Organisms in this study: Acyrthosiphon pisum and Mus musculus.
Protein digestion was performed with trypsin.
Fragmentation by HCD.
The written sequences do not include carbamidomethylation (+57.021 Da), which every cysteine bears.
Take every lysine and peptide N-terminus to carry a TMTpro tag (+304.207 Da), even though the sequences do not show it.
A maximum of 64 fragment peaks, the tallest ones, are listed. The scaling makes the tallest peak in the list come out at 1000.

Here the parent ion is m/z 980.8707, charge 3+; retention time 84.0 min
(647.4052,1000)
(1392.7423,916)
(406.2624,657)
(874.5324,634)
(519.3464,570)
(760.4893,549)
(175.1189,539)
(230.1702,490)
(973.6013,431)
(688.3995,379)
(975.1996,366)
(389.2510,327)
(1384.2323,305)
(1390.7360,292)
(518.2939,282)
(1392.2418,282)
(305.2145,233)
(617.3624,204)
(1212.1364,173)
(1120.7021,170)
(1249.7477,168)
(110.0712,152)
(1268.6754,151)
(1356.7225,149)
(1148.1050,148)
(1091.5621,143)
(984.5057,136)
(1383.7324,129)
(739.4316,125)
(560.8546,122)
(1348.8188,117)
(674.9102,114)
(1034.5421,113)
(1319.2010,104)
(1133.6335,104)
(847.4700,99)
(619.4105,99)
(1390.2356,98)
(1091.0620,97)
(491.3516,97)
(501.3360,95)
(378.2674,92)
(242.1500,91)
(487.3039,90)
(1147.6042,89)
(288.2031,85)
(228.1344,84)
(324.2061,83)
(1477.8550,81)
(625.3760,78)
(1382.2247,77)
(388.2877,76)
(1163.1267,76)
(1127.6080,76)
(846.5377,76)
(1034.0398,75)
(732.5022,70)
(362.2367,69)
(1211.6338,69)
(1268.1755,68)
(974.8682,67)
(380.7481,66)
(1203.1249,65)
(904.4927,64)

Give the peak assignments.
y1 +R (175.1189), y2 +I (288.2031), y3 +T (389.2510), y4 +E (518.2939), y5 +V (617.3624), y6 +A (688.3995), y7 +K (1120.7021), y7 2+ (560.8546), y8 +E (1249.7477), y8 2+ (625.3760), y9 +V (1348.8188), y9 2+ (674.9102), y10 +E (1477.8550), y10 2+ (739.4316), y12 2+ +SE (847.4700), y13 2+ +N (904.4927), y14 2+ +C (984.5057), y15 2+ +V (1034.0398), y16 2+ +N (1091.0620), y17 2+ +L (1147.6042), y18 2+ +Q (1211.6338), y19 2+ +I (1268.1755), b1 +T (406.2624), b2 +I (519.3464), b3 +Q (647.4052), b4 +L (760.4893), b5 +N (874.5324), b6 +V (973.6013), b7 +C (1133.6335), y18-NH3 2+ (1203.1249), b2-H2O (501.3360), a1 (378.2674), a2 (491.3516), a3 (619.4105), a5 (846.5377), precursor-H2O 3+ (974.8682), precursor-NH3 3+ (975.1996), internal-LN (228.1344), internal-IQ (242.1500), intact tag (305.2145), y15 2+ isotope (1034.5421), y16 2+ isotope (1091.5621), y17 2+ isotope (1148.1050), y18 2+ isotope (1212.1364), y19 2+ isotope (1268.6754)

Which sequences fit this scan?
TIQLNVCNSEEVEKAVETIR (near certain)

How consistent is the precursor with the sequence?
The m/z calculates to 980.8700, so the error is +0.7 ppm.

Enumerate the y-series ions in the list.
y1, y2, y3, y4, y5, y6, y7, y8, y9, y10, y12, y13, y14, y15, y16, y17, y18 and y19.

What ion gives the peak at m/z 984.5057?
The signal at m/z 984.5057 is annotated y14 2+: the last 14 residues (CNSEEVEKAVETIR), charge 2+.